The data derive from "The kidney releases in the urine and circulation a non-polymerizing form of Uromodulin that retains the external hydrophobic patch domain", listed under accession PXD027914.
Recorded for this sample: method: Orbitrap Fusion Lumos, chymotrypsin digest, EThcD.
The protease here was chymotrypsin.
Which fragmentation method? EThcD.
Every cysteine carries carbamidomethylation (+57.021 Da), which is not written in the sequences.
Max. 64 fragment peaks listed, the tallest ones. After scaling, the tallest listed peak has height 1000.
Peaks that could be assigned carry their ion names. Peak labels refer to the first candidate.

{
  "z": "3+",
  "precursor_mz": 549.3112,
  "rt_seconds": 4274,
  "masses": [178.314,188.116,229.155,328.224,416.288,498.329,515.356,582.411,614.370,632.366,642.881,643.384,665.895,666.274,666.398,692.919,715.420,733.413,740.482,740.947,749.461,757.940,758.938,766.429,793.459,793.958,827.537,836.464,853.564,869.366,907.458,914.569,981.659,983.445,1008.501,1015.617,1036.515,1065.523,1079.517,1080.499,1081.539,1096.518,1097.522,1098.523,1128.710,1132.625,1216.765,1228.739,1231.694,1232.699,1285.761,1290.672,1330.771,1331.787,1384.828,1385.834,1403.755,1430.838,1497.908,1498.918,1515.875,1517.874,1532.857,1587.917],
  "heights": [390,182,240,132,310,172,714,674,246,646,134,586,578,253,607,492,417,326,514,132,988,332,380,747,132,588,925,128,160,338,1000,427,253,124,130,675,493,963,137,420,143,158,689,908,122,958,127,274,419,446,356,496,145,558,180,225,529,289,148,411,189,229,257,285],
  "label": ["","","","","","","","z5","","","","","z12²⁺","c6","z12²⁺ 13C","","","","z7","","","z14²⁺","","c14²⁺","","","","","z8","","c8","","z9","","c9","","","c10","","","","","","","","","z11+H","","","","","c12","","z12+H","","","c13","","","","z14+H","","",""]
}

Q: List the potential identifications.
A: DSPDFSKITGKPIKL, near certain, 99%

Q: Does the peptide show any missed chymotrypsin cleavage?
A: Uncut after F5; total 1.

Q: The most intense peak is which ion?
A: The peak at m/z 907.458 comes from c8, that is, the first 8 residues (DSPDFSKI), charge 1+.

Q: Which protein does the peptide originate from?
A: Pigment epithelium-derived factor (SERPINF1, P36955), residues 339 to 353.

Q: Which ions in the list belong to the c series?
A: c6, c8, c9, c10, c12, c13 and c14.